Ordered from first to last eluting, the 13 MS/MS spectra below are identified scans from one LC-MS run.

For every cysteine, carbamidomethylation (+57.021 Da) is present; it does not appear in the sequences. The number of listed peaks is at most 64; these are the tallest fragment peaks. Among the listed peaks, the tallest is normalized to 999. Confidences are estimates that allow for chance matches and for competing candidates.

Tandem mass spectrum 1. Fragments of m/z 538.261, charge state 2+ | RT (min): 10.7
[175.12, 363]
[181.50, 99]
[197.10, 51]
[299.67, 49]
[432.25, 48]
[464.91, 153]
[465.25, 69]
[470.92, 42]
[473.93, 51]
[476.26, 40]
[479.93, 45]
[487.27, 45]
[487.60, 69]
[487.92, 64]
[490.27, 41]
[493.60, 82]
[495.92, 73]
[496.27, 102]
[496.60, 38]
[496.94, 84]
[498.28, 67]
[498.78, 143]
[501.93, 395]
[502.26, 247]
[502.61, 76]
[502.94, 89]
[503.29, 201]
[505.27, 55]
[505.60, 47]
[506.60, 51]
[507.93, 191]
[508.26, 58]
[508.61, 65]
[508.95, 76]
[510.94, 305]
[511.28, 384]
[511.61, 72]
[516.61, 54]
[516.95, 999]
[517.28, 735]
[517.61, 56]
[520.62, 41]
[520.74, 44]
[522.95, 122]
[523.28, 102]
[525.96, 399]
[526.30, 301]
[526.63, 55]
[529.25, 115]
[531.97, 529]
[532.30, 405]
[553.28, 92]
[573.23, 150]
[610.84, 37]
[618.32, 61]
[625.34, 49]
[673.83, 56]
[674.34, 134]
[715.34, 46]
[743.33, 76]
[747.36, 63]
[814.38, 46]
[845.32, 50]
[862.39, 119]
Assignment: GRDEDAVASR
Confidence in the match: strong
Neutral mass: 1074.507 Da
Order not shown by the fragments: G1-R2, A8-S9
Annotated peaks:
- y1, 175.12
- b2-NH3, 197.10
- y4, 432.25
- y5, 503.29
- parent-H2O++, 529.25
- b5, 573.23
- y6, 618.32
- a7, 715.34
- b7, 743.33
- y7, 747.36
- y8, 862.39

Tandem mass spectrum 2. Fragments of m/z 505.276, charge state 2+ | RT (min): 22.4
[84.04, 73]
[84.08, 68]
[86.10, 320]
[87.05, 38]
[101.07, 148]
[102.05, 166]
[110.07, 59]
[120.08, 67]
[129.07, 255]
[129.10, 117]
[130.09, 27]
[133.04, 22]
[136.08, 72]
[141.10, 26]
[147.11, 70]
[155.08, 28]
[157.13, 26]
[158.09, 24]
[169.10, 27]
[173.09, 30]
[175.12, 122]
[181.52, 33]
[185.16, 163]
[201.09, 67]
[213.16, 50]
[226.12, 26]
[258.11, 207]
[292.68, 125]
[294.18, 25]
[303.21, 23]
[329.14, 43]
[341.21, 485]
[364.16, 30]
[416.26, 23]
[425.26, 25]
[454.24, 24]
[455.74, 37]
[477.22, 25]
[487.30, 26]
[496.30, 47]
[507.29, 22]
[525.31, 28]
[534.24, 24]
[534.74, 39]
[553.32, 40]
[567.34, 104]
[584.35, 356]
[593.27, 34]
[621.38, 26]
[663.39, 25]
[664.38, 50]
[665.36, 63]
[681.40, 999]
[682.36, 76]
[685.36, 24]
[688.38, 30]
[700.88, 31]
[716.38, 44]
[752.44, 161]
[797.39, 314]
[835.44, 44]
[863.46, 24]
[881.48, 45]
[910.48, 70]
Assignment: GAEAPPAAGLR
Confidence in the match: very strong
Neutral mass: 1008.537 Da
Order not shown by the fragments: G1-A2, A8-L10
Annotated peaks:
- imm(E-H2O), 84.04
- imm(L/I), 86.10
- a2, 101.07
- imm(E), 102.05
- b2, 129.07
- AP-CO internal, 141.10
- y1-NH3, 158.09
- AP internal, 169.10
- AE-CO internal, 173.09
- y1, 175.12
- AE internal, 201.09
- b3, 258.11
- y6++, 292.68
- b4, 329.14
- y7++, 341.21
- y4, 416.26
- y5, 487.30
- PPAAGL internal, 507.29
- y6, 584.35
- y7-NH3, 664.38
- y7, 681.40
- y8, 752.44
- b10, 835.44
- y9, 881.48

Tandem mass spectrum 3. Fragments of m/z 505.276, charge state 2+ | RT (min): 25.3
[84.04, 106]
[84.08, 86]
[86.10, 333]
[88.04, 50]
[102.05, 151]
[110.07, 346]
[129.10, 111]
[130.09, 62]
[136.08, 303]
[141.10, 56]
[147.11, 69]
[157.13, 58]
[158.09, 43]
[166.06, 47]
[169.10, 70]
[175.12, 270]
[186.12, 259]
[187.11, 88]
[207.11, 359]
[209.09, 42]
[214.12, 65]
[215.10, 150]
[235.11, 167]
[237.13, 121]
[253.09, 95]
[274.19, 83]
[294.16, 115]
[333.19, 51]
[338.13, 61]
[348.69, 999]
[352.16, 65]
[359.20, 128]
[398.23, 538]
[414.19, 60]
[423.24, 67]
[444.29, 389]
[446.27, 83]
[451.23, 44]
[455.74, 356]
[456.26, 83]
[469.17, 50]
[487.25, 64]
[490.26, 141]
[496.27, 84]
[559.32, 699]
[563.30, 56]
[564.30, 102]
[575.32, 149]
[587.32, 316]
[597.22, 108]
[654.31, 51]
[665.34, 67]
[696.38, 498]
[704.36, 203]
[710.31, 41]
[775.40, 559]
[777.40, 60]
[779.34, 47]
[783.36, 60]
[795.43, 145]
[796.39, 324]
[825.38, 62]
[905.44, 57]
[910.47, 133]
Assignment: VDVHDGVLR
Confidence in the match: very strong
Neutral mass: 1008.537 Da
Order not shown by the fragments: G6-L8
Annotated peaks:
- imm(L/I), 86.10
- imm(D), 88.04
- imm(H), 110.07
- y1-NH3, 158.09
- y1, 175.12
- a2, 187.11
- b2, 215.10
- VH internal, 237.13
- HD internal, 253.09
- y6++, 348.69
- DVH internal, 352.16
- y7++, 398.23
- a4, 423.24
- y4, 444.29
- b4, 451.23
- y8++, 455.74
- parent-H2O++, 496.27
- y5, 559.32
- y6, 696.38
- y8, 910.47

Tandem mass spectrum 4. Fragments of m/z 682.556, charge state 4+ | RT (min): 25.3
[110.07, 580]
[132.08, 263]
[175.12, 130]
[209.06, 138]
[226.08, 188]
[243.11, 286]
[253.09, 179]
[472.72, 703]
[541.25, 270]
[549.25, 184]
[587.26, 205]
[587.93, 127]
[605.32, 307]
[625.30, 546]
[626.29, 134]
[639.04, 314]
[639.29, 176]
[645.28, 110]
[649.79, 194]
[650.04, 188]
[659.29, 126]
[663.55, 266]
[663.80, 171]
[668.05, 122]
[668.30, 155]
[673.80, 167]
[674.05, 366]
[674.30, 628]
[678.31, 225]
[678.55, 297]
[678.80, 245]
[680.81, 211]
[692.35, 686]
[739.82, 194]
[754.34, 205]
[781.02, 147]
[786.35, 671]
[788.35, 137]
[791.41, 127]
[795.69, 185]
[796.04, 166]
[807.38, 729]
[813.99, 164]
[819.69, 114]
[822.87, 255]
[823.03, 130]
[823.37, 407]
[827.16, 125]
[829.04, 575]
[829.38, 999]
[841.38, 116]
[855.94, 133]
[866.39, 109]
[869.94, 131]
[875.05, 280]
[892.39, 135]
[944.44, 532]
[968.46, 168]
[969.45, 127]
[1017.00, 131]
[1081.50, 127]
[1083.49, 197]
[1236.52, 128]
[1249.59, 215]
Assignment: NQQGARPTDDHEEPAHHDSPFWR
Confidence in the match: very strong
Neutral mass: 2726.195 Da
Order not shown by the fragments: N1-Q2, G4-P7, T8-D9, P20-W22
Annotated peaks:
- imm(H), 110.07
- y1, 175.12
- b2-NH3, 226.08
- b2, 243.11
- DH internal, 253.09
- y7++, 472.72
- y8++, 541.25
- y14+++, 587.26
- y4, 605.32
- y10++, 625.30
- y16+++, 659.29
- parent-NH3++++, 678.31
- parent-NH3++++ isotope, 678.55
- parent-NH3++++ 2nd isotope, 678.80
- y11-H2O++, 680.81
- y5, 692.35
- b13++, 739.82
- y12++, 754.34
- y20+++, 786.35
- b14++, 788.35
- y6, 807.38
- y13++, 822.87
- y13++ isotope, 823.37
- y21+++, 829.04
- y21+++ isotope, 829.38
- b16++, 892.39
- y7, 944.44
- b9, 968.46
- y8, 1081.50
- b10, 1083.49
- y10, 1249.59

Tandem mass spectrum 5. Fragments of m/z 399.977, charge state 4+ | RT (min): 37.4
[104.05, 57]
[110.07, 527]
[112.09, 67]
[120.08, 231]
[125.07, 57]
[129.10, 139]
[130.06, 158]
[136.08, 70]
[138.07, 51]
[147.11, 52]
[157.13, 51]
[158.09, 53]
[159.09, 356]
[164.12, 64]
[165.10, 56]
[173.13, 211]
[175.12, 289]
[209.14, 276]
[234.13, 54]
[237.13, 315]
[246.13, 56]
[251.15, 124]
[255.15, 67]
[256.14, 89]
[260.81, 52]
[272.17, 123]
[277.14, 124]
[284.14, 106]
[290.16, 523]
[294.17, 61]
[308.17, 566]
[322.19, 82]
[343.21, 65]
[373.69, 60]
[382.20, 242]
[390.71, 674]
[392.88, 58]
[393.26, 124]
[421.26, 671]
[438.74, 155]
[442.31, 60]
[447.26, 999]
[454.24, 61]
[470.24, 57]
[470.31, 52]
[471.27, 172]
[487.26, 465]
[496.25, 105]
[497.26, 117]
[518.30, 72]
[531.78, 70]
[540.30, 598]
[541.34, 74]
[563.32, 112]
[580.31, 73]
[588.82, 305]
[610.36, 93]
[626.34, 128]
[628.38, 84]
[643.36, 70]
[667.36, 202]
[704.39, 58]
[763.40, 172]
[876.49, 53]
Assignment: HVALPWLHRPTNR
Confidence in the match: very strong
Neutral mass: 1595.879 Da
Order not shown by the fragments: H1-V2, P10-N12
Annotated peaks:
- imm(H), 110.07
- imm(R-NH3), 112.09
- y1-NH3, 158.09
- imm(W), 159.09
- y1, 175.12
- a2, 209.14
- b2, 237.13
- LH internal, 251.15
- PW-CO internal, 256.14
- y6+++, 260.81
- PW internal, 284.14
- b3-H2O, 290.16
- HR internal, 294.17
- b3, 308.17
- y5++, 322.19
- y6-NH3++, 382.20
- y6++, 390.71
- y9+++, 392.88
- a4, 393.26
- b4, 421.26
- y7-NH3++, 438.74
- y7++, 447.26
- y4-NH3, 470.24
- y4, 487.26
- y8-NH3++, 531.78
- y8++, 540.30
- y9-NH3++, 580.31
- y9++, 588.82
- y5-NH3, 626.34
- y5, 643.36
- b6, 704.39
- y6-NH3, 763.40
- y7-NH3, 876.49

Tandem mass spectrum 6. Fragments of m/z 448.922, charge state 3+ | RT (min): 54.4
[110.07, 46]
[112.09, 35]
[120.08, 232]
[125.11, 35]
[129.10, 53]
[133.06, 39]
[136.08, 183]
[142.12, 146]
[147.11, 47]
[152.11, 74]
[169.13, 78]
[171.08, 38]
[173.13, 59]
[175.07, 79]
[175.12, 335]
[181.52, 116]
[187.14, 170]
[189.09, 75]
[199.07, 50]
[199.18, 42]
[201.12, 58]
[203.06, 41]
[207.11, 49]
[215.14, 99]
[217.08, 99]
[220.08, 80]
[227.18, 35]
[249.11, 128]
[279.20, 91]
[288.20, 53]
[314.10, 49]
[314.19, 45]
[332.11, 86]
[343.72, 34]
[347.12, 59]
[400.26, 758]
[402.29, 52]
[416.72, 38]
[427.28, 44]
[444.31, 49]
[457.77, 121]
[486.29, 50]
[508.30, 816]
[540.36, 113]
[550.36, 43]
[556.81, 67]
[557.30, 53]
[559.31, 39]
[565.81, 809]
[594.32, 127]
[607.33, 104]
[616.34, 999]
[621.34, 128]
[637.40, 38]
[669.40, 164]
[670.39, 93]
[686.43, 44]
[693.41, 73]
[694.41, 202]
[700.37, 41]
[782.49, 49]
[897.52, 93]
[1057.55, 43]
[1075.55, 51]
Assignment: LTDTDLEIIRR
Confidence in the match: very strong
Neutral mass: 1343.744 Da
Order not shown by the fragments: I9-R10
Annotated peaks:
- imm(R-NH3), 112.09
- y1, 175.12
- a2, 187.14
- TD-CO internal, 189.09
- TD-H2O internal, 199.07
- II-CO internal, 199.18
- b2, 215.14
- TD internal, 217.08
- II internal, 227.18
- y4++, 279.20
- DTD-H2O internal, 314.10
- y2-NH3, 314.19
- DTD internal, 332.11
- y5++, 343.72
- y6++, 400.26
- y3-NH3, 427.28
- y3, 444.31
- y7++, 457.77
- y8++, 508.30
- y4-NH3, 540.36
- y9-H2O++, 556.81
- y9-NH3++, 557.30
- y9++, 565.81
- y10-H2O++, 607.33
- y10++, 616.34
- y5-NH3, 669.40
- y5, 686.43
- y6-NH3, 782.49
- y7-NH3, 897.52

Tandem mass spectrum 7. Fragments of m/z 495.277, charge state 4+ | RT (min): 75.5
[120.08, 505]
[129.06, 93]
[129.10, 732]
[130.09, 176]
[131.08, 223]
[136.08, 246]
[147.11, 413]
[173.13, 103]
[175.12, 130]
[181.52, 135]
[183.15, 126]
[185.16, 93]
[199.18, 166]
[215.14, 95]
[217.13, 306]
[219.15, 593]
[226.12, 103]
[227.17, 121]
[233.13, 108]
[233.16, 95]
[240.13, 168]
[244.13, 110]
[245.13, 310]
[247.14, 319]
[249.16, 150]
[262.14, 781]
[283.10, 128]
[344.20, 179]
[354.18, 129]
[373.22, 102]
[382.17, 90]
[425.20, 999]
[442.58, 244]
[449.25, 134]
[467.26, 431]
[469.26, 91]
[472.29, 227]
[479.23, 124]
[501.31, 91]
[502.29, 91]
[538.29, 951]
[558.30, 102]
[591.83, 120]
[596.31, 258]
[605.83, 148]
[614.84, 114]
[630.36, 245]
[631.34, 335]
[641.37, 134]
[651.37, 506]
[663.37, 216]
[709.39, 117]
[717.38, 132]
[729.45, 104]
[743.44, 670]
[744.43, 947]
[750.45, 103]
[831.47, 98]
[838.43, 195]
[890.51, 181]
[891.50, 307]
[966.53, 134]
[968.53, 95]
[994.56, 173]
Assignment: EQKVELEKPFVLLYDK
Confidence in the match: very strong
Neutral mass: 1977.079 Da
Order not shown by the fragments: E1-K8
Annotated peaks:
- imm(F), 120.08
- y1-H2O, 129.10
- y1-NH3, 130.09
- imm(Y), 136.08
- y1, 147.11
- LL-CO internal, 199.18
- PF-CO internal, 217.13
- FV-CO internal, 219.15
- LL internal, 227.17
- y2-H2O, 244.13
- PF internal, 245.13
- FV internal, 247.14
- y2, 262.14
- PFV internal, 344.20
- KPF internal, 373.22
- y3, 425.20
- y7++, 449.25
- b4-H2O, 467.26
- KPFV internal, 472.29
- y4, 538.29
- b5-H2O, 596.31
- b10-H2O++, 605.83
- b10++, 614.84
- y5, 651.37
- b6-H2O, 709.39
- y6, 750.45
- b7-H2O, 838.43
- b8-H2O, 966.53
- y8, 994.56

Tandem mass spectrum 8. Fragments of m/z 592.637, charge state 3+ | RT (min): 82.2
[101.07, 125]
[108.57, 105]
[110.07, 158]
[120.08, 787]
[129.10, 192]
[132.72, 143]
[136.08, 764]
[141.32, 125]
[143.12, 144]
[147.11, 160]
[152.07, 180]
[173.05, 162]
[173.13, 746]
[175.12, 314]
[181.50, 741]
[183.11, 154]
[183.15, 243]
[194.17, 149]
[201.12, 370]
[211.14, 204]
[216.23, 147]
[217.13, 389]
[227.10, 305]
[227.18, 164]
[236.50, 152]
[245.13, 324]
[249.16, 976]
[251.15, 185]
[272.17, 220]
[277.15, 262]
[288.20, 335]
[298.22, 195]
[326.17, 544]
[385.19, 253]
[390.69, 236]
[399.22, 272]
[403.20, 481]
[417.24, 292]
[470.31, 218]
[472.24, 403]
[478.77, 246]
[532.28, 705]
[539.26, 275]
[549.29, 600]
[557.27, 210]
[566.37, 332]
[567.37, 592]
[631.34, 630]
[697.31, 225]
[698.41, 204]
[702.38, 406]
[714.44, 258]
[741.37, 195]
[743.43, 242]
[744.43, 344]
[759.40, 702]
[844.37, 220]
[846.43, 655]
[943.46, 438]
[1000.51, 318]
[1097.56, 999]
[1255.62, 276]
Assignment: LYPFGTPGPSGAVDELR
Confidence in the match: very strong
Neutral mass: 1774.889 Da
Order not shown by the fragments: L1-Y2, P3-F4, G5-T6
Annotated peaks:
- imm(F), 120.08
- imm(Y), 136.08
- y1, 175.12
- PF-CO internal, 217.13
- PF internal, 245.13
- a2, 249.16
- b2, 277.15
- y2, 288.20
- PFGT internal, 403.20
- y3, 417.24
- y9++, 472.24
- y4, 532.28
- y11++, 549.29
- PFGTPG internal, 557.27
- y5, 631.34
- y6, 702.38
- y7-H2O, 741.37
- y7, 759.40
- y8, 846.43
- y10, 1000.51
- y11, 1097.56
- y13, 1255.62

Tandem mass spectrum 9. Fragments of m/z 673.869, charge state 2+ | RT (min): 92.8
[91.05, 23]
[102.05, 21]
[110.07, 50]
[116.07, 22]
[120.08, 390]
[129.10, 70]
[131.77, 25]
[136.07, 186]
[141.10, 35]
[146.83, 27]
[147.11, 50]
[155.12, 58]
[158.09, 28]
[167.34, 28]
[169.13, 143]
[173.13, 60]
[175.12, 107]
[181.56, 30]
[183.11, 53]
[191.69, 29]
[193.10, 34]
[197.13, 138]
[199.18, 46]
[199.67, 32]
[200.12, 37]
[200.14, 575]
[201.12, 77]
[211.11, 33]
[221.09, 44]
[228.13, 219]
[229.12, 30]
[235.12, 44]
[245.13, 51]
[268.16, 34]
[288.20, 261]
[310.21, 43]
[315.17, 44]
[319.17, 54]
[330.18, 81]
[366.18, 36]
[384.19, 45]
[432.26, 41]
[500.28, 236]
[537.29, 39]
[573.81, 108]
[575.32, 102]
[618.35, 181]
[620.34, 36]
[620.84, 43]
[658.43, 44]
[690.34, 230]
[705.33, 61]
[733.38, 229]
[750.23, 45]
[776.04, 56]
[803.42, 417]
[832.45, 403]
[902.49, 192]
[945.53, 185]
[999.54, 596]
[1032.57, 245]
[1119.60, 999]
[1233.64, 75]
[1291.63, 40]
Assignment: NISSLVDSVLGSR
Confidence in the match: very strong
Neutral mass: 1345.723 Da
Order not shown by the fragments: N1-I2, S8-V9, G11-S12
Annotated peaks:
- y1-NH3, 158.09
- y1, 175.12
- a2, 200.14
- b2-NH3, 211.11
- b2, 228.13
- b3, 315.17
- y3, 319.17
- b4-H2O, 384.19
- y4, 432.26
- y6, 618.35
- y7, 733.38
- y8, 832.45
- y9, 945.53
- y10, 1032.57
- y11, 1119.60
Probably co-isolated: LSFPVLDATDLR (2+), giving b2 201.12, y2 288.20, y5 575.32, y6 690.34, y7 803.42, y8 902.49, y9 999.54

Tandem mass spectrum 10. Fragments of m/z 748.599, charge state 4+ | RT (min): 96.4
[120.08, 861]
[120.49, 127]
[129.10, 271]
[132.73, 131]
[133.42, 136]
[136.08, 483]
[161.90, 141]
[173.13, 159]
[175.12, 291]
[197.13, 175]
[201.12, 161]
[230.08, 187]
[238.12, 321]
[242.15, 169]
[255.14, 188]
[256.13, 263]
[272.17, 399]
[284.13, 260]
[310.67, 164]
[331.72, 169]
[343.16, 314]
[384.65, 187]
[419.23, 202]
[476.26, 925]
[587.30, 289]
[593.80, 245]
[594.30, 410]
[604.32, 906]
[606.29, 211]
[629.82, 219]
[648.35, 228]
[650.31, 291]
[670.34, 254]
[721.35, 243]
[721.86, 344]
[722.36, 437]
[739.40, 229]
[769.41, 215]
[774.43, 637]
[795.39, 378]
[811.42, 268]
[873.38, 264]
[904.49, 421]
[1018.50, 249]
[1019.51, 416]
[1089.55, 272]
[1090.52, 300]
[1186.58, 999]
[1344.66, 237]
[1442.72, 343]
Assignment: NDLCDVTASDAQIFPSAPADEGLQGFPR
Confidence in the match: strong
Neutral mass: 2990.367 Da
Order not shown by the fragments: N1-D2, C4-F14, S16-A17, D20-E21, G22-L23
Annotated peaks:
- imm(F), 120.08
- VT-CO internal, 173.13
- y1, 175.12
- VT internal, 201.12
- b2, 230.08
- PSA-H2O internal, 238.12
- QI internal, 242.15
- y2-NH3, 255.14
- PSA internal, 256.13
- y2, 272.17
- PAD internal, 284.13
- b3, 343.16
- y3, 419.23
- y4, 476.26
- y5-NH3, 587.30
- y11++, 593.80
- y5, 604.32
- y14++, 721.35
- y7, 774.43
- y9, 1018.50
- y10, 1089.55
- y11, 1186.58
- y13, 1344.66

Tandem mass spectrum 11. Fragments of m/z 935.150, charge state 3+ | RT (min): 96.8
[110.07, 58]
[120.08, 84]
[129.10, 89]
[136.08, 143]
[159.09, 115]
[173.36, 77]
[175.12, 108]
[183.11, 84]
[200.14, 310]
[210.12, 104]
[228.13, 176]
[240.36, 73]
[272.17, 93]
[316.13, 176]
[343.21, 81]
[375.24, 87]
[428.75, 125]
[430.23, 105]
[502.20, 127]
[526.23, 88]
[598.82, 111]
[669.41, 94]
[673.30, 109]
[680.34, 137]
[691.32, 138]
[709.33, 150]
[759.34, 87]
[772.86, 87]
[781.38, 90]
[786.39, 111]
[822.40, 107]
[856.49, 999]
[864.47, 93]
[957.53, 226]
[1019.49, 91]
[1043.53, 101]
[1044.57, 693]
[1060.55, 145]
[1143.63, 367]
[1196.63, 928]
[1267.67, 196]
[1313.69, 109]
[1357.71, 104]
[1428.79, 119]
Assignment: QVWEFLKEPAM[Oxidation]ADVVSTPGLVDSIR
Confidence in the match: strong
Neutral mass: 2802.428 Da
Order not shown by the fragments: Q1-V2, W3-E8, P9-M11, P18-D22, S23-I24
Annotated peaks:
- imm(F), 120.08
- imm(W), 159.09
- y1, 175.12
- a2, 200.14
- b2-H2O, 210.12
- b2, 228.13
- WE internal, 316.13
- y3, 375.24
- y8++, 428.75
- PAM[Oxidation]AD internal, 502.20
- b4-NH3, 526.23
- b5-NH3, 673.30
- b13-NH3++, 772.86
- b13++, 781.38
- b6-NH3, 786.39
- b14-NH3++, 822.40
- y8, 856.49
- y9, 957.53
- b8-NH3, 1043.53
- y10, 1044.57
- b8, 1060.55
- y11, 1143.63
- y13, 1357.71
- y14, 1428.79

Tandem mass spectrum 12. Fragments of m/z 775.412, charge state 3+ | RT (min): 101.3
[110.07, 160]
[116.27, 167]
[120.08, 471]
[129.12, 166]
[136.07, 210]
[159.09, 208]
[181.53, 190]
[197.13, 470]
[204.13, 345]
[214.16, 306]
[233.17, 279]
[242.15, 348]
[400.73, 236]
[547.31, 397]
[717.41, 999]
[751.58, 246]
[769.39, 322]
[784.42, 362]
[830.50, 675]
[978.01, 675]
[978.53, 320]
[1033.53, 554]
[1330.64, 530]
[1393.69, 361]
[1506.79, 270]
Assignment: QLQPLTHIDADDFIAVTLEGK
Confidence in the match: strong
Neutral mass: 2323.214 Da
Order not shown by the fragments: Q1-L2, P4-H7, D9-F13, A15-V16, T17-E19, G20-K21
Annotated peaks:
- imm(H), 110.07
- imm(F), 120.08
- y2, 204.13
- a2, 214.16
- b2, 242.15
- b7-H2O++, 400.73
- y5, 547.31
- y7, 717.41
- parent-H2O+++, 769.39
- y8, 830.50
- y18++, 978.01
- y19-NH3++, 1033.53
- b12-NH3, 1330.64
- y13, 1393.69
- y14, 1506.79

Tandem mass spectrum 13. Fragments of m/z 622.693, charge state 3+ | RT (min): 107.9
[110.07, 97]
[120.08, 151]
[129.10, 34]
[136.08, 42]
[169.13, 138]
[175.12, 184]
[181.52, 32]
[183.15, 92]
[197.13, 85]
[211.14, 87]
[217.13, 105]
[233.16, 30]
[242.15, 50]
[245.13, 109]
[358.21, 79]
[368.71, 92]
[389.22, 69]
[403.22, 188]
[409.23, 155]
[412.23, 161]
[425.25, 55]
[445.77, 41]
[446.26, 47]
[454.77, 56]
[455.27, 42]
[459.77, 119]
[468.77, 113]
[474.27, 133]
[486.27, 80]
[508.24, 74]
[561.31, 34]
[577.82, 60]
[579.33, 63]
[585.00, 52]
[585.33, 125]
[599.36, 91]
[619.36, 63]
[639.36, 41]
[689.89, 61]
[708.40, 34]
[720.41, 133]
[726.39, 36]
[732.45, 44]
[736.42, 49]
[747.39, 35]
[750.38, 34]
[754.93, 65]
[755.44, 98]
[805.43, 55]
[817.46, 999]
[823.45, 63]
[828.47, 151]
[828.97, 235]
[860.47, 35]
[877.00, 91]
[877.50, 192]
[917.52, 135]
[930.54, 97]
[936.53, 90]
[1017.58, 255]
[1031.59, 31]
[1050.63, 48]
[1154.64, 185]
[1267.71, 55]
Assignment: LPFLQIHSLPVFALDR
Confidence in the match: very strong
Neutral mass: 1865.057 Da
Order not shown by the fragments: L4-Q5, V11-F12, A13-D15
Annotated peaks:
- imm(H), 110.07
- imm(F), 120.08
- PV-CO internal, 169.13
- y1, 175.12
- a2, 183.15
- PV internal, 197.13
- b2, 211.14
- PF-CO internal, 217.13
- LQ internal, 242.15
- PF internal, 245.13
- b3, 358.21
- FLQ internal, 389.22
- y7++, 409.23
- b7++, 425.25
- b8-H2O++, 459.77
- b8++, 468.77
- y4, 474.27
- PFLQ internal, 486.27
- y10++, 577.82
- y15+++, 585.00
- b5, 599.36
- y12-NH3++, 689.89
- y6, 720.41
- PFLQIH internal, 736.42
- y13++, 754.93
- y7, 817.46
- y14++, 828.47
- y14++ isotope, 828.97
- y15++, 877.00
- y8, 930.54
- b8, 936.53
- y9, 1017.58
- y10, 1154.64
- y11, 1267.71

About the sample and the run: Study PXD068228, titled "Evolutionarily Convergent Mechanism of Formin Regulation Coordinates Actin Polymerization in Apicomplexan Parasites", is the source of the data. The sample originates from Toxoplasma gondii ME49. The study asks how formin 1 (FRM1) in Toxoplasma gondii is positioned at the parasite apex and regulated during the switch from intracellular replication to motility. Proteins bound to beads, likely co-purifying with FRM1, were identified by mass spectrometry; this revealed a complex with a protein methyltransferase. Bead-bound proteins boiled in reducing buffer, partly separated on 12% Bis-Tris gel, Coomassie-stained, excised, reduced, alkylated, trypsin-digested in gel; 2 h C18 nanoLC on Orbitrap Eclipse, data-dependent HCD MS2. Conditions of this sample: strain: ME49; extract: in-gel tryptic digest. Proteins were proteolysed with trypsin. Instrument | Orbitrap Eclipse.